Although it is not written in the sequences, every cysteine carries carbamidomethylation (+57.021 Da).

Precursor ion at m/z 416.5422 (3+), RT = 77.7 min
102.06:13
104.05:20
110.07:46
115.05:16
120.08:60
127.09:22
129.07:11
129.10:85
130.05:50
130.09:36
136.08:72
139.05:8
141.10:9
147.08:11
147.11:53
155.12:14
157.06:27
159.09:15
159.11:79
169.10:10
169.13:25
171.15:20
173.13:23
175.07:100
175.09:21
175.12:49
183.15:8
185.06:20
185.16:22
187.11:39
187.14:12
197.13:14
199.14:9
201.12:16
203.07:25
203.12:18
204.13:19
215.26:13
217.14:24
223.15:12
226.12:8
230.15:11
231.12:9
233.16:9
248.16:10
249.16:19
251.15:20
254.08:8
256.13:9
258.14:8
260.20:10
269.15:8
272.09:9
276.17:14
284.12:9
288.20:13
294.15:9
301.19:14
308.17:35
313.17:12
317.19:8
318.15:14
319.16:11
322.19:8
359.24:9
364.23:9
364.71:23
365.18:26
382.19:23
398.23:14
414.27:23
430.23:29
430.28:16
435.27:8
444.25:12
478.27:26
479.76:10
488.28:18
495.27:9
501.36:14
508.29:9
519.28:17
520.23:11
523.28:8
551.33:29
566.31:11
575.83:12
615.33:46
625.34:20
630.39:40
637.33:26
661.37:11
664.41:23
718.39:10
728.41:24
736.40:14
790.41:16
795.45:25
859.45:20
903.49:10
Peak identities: imm(M) = 104.05; imm(H) = 110.07; y1-H2O = 129.10; y1-NH3 = 130.09; y1 = 147.11; a2 = 175.07; b2-H2O = 185.06; b2 = 203.07; y2-CH4SO = 230.15; b3-H2O = 272.09; y5-CH4SO²⁺ = 276.17; y2 = 294.15; y3-CH4SO = 301.19; y5²⁺ = 308.17; internal SVM = 318.15; internal HLA = 322.19; internal LHL = 364.23; y6²⁺ = 364.71; y3 = 365.18; internal MLH = 382.19; y7-CH4SO²⁺ = 398.23; y4-CH4SO = 414.27; y7²⁺ = 430.23; internal LHLA = 435.27; y4 = 478.27; y8²⁺ = 479.76; internal MLHL = 495.27; y9²⁺ = 523.28; y5-CH4SO = 551.33; y5 = 615.33; y6-CH4SO = 664.41; y6 = 728.41; y7-CH4SO = 795.45; y7 = 859.45
Putative peptide: DSSVMLHLAM[Oxidation]K
Reliability: 99%
Formula: C52H90N14O17S2; Calculated monoisotopic mass: 1246.6050 Da; Error: -0.2 ppm; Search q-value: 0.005; Order not shown by the fragments: D1-S2

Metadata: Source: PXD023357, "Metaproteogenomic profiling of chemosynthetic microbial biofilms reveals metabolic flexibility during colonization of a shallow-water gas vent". Conditions of this sample: organism: microbial mat metagenome (Epsilon- and Gammaproteobacteria); material: filamentous microbial biofilm; setting: shallow-water marine gas vent, about 3 m depth; extract: total protein, Laemmli buffer and urea, in-gel trypsin digest; method: label-free nanoLC-MS/MS, C18, Q Exactive HF, data-dependent acquisition. The proteins had been digested by trypsin.